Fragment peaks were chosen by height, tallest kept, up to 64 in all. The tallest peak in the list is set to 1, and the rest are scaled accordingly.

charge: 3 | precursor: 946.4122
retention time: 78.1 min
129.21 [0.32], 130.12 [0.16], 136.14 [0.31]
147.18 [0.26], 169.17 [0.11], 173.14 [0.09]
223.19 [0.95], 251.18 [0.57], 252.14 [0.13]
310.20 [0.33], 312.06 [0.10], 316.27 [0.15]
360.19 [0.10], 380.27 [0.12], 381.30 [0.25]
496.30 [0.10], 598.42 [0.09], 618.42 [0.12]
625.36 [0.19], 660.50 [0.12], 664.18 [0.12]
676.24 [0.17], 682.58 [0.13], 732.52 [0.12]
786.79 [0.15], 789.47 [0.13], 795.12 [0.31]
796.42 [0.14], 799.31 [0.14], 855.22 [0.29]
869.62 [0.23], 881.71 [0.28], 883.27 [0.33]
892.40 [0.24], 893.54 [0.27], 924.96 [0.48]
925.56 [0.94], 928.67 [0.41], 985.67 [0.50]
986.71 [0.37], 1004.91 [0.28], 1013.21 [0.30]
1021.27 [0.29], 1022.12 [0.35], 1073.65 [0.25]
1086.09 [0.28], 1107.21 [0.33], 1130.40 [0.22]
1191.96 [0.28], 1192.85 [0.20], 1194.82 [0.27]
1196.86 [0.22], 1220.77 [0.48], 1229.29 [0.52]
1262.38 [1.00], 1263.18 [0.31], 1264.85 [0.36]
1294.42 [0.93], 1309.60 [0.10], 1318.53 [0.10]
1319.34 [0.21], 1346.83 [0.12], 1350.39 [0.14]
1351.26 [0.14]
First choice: HIM(+15.99)GQNVADYMRYLMEEDEDAYK (0.99)
Mods: oxidation on M3 | Error: +0.2 ppm | Bond coverage: 12 of 22 | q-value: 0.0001 | Protein match: Large ribosomal subunit protein uL18 (RPL5, P46777) | Observed mass: 2836.215 Da
Fragment annotation: y1-H2O (129.21); imm(Y) (136.14); y1 (147.18); a2 (223.19); b2 (251.18); y2 (310.20); b3-H2O (380.27); y3 (381.30); y4 (496.30); y5 (625.36); y19+++ (795.12); b7 (796.42); b14++ (855.22); y14++ (928.67); y16++ (1021.27); b18++ (1107.21); y19++ (1191.96); y20++ (1220.77); b20++ (1229.29); b21++ (1264.85); y21++ (1294.42); y22++ (1350.39)

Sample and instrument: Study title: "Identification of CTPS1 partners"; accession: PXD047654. The sample was taken from Homo sapiens. The study asks which proteins associate with the CTP synthetase CTPS1. GFP-tagged CTPS1 or GFP alone was stably expressed in CTPS1-knockout HEK293T cells and pulled down with anti-GFP beads for interactor identification by LC-MS/MS, with four independent samples per bait. Experimental condition: strain: HEK293T; material: cells; extract: GFP-Trap immunoprecipitate, on-bead tryptic digest. Digestion enzyme: trypsin. Run on Orbitrap Fusion, fragmented with HCD. Fragment masses are of low resolution, good to about 0.5 m/z.